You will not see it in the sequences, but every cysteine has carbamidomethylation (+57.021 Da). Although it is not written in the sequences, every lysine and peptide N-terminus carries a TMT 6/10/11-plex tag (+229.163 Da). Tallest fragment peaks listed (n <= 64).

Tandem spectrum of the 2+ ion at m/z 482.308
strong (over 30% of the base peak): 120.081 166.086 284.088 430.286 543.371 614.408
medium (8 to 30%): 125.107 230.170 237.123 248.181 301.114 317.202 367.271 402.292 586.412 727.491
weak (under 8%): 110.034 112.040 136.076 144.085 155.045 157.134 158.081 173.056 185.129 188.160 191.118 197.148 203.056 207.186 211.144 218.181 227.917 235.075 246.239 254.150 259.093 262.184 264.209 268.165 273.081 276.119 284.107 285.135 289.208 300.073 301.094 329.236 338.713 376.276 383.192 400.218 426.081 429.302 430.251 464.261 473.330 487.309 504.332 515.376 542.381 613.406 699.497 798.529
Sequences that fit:
1. SILALAF 90%
Formula: C44[13C]4H79N8[15N]O11
Monoisotopic mass: 962.6004 Da
Intensity explained: 68%
Bonds covered: 6 of 6
Termini: one end was not made by the enzyme
Order not fixed by the main ion series: none
Annotated peaks: 166.086 [y(1)] | 237.123 [y(2)] | 317.202 [b(1)] | 430.286 [b(2)] | 543.371 [b(3)] | 614.408 [b(4)] | 727.491 [b(5)] | 798.529 [b(6)] | 289.208 [a(1)] | 402.292 [a(2)] | 515.376 [a(3)] | 586.412 [a(4)] | 699.497 [a(5)] | 157.134 [int LA-CO] | 185.129 [int LA] | 120.081 [imm F] | 230.170 [tag ion]

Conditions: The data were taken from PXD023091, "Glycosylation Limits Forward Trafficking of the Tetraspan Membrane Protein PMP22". The sample analysed here came from Homo sapiens. Sample details: strain: HEK293; material: cell lysate; treatment: anti-myc co-immunoprecipitation (PMP22 bait); extract: anti-myc immunoprecipitate; method: TMT 6-plex, MudPIT LC-MS/MS. The peptides result from digestion with trypsin. Fragmentation mode: HCD.